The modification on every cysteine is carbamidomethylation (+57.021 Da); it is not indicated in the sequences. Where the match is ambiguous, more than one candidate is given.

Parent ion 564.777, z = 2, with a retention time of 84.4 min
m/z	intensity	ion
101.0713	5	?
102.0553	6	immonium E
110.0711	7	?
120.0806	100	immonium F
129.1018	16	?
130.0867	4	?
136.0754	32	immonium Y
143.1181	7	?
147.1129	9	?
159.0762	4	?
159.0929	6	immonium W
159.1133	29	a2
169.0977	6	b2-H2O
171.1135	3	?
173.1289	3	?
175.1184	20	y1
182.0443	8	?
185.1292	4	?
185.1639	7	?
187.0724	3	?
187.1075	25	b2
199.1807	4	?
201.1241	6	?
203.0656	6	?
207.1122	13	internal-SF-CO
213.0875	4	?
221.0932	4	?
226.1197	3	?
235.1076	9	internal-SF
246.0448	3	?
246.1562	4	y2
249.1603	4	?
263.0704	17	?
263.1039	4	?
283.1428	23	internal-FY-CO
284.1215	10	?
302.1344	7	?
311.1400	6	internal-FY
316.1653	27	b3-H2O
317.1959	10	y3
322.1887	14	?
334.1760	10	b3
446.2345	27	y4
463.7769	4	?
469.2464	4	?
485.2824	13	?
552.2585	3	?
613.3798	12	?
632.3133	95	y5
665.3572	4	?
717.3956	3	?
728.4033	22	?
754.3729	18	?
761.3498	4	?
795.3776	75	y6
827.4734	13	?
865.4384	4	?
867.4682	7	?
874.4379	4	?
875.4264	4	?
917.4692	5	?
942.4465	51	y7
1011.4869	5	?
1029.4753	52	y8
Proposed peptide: VSFYWEAAR - 99%
Modified residues: none | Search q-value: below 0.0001

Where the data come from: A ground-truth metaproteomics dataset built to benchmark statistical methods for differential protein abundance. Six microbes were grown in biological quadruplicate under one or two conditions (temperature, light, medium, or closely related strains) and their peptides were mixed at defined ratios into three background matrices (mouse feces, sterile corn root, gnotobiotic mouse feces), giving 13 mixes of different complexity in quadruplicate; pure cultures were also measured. The digestion used trypsin. Which instrument and fragmentation? Orbitrap Exploris 480 and HCD.